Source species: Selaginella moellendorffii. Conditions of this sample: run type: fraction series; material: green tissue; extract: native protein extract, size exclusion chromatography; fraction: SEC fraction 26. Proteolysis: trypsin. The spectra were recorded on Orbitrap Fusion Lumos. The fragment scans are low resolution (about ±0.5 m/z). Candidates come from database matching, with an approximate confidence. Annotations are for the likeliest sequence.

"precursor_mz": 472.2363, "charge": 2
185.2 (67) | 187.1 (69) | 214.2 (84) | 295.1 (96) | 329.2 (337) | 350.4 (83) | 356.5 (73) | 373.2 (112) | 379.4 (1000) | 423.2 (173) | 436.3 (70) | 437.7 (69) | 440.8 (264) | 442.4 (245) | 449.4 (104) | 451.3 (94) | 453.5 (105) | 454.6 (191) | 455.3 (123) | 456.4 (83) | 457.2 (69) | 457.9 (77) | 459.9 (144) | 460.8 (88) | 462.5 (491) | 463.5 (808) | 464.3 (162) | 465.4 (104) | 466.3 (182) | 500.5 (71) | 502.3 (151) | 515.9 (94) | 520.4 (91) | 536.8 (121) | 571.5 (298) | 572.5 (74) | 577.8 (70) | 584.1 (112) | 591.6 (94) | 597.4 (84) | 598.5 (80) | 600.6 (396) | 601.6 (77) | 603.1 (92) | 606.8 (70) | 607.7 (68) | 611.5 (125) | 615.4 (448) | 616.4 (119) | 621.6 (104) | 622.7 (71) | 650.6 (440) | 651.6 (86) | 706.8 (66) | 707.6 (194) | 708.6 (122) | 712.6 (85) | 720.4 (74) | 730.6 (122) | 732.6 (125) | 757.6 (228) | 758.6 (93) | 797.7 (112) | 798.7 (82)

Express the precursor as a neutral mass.
In daltons, 942.458, from (m/z − 1.00728) × 2.

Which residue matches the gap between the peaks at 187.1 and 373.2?
The difference is 186.1, which corresponds to tryptophan (W), residue mass 186.1.

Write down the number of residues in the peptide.
Peptide length = 8 residues.

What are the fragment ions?
379.4 (y(6)++) | 463.5 (prec-H2O++) | 615.4 (b(5)) | 329.2 (y(3)) | 571.5 (y(5)) | 442.4 (y(4)) | 757.6 (y(6)) | 502.3 (b(4)) | 616.4 (b(5) isotope) | 373.2 (b(3)) | 758.6 (y(6) isotope) | 214.2 (y(2)-H2O) | 597.4 (b(5)-H2O) | 572.5 (y(5) isotope) | 187.1 (b(2))

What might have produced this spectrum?
1) GEWELPGR (prob. 98%)

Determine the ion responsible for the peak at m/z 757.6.
That's y(6) at m/z 757.6, in other words the last 6 residues (WELPGR), charge 1+.

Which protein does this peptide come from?
Nucleoporin Nup43 (SELMODRAFT_119189, D8SL38), residues 64 to 71; it is shared, with other genes numbering 1.

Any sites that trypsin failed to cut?
No site was missed.

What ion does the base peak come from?
That's y(6)++ at m/z 379.4, in other words the last 6 residues (WELPGR), charge 2+.